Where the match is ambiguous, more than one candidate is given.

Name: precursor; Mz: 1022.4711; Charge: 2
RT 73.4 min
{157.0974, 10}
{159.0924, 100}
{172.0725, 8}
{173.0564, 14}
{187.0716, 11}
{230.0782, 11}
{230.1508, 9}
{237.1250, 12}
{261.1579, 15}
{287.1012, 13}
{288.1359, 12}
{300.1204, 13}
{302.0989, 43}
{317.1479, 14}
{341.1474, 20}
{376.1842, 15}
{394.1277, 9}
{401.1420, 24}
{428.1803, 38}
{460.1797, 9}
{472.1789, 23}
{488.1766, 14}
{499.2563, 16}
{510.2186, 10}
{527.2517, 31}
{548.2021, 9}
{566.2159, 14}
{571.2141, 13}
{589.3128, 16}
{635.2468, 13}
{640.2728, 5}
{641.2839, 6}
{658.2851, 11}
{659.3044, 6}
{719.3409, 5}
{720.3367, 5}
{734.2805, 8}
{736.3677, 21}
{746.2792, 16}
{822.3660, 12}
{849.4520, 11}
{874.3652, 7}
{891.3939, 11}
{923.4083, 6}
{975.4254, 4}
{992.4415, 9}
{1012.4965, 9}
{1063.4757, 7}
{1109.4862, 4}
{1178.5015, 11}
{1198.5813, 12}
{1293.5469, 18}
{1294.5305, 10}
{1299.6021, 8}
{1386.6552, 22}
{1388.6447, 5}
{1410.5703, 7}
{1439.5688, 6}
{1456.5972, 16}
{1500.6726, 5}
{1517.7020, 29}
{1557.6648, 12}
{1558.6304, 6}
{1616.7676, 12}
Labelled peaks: {"y2+": 261.1579, "y3+": 376.1842, "y6+": 736.3677, "y7+": 849.4520, "y10+": 1198.5813, "y12+": 1386.6552, "y13+": 1517.7020, "y14+": 1616.7676, "b3+": 300.1204, "b4+": 428.1803, "b5+": 527.2517, "b6+": 658.2851, "y6-NH3+": 719.3409, "y13-NH3+": 1500.6726, "b5-NH3+": 510.2186, "b6-H2O+": 640.2728, "a2+": 157.0974, "a5+": 499.2563, "int PDQ": 341.1474}
Possible sequences:
#1 SPDQVMSTGEYIFNVDNK (99%)
Chemical formula: C88H134N22O32S; Calculated monoisotopic mass: 2042.9255 Da; Error: +1.0 ppm; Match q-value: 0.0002; From protein: Uncharacterized protein (PF3D7_1332200, A0A5K1K8U2)

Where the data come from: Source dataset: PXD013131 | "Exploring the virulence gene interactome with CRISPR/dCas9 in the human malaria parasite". Organism of origin: Plasmodium falciparum 3D7. Sample details: strain: 3D7. Digestion protease: trypsin. The measurements used Q Exactive HF-X as the mass spectrometer and HCD for fragmentation.